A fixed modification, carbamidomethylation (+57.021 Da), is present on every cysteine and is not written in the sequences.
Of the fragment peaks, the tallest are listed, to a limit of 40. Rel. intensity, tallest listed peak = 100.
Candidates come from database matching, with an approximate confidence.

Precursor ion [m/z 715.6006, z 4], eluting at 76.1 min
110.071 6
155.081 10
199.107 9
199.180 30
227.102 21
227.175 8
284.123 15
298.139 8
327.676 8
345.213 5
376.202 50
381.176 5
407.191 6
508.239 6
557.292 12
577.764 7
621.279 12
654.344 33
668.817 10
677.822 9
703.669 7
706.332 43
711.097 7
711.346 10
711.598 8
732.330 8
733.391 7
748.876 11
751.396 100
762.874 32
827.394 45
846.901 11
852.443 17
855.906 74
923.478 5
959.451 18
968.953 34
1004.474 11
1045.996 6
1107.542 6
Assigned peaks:
y3 +TPK: 345.21
y5 +PD: 557.29
y6 +P: 654.34
y6++: 327.68
y7 +P: 751.40
y7++: 376.20
y8 +T: 852.44
y9 +A: 923.48
b6: 732.33
b10++: 577.76
b11++ +S: 621.28
b12++ +L: 677.82
b13++ +G: 706.33
b14++ +L: 762.87
b15++ +E: 827.39
b16++ +G: 855.91
b18++ +PE: 968.95
b19++ +A: 1004.47
b20+++ +T: 703.67
y7-H2O: 733.39
b12-H2O++: 668.82
b16-H2O++: 846.90
b20-H2O++: 1046.00
precursor-H2O++++: 711.10
precursor-NH3++++: 711.35
int(GP): 155.08
int(TP): 199.11
int(PE): 227.10
int(EGP): 284.12
int(PEA): 298.14
int(PPPD): 407.19
int(PPPDT): 508.24
imm. H: 110.07
precursor-NH3++++ isotope: 711.60
Candidate peptides:
- RSPFEDVEGHSLGLEGPEATPPPDTPK (0.99)
Mods: none | Molecular formula: C125H191N33O44 | Precursor mass error: +0.4 ppm | Matched intensity: 89% | Backbone bonds with an ion: 14 of 26 | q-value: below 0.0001 | Precursor neutral mass: 2858.373 Da | Stretches of unproven order: R1-D6, V7-H10, P17-E18, P23-D24, T25-K27

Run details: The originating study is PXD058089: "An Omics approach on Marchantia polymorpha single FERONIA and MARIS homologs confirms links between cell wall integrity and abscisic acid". The specimen is from Marchantia polymorpha. Conditions of this sample: run type: fraction series; material: thallus with rhizoids; pooled conditions: Tak-1, Tak-2, Mpfer-1, Mpmri-1; extract: strong cation exchange fractionation; fraction: SCX fraction 8. The protease here was trypsin. The fragmentation method was HCD, and the measurements were made on Q Exactive Plus.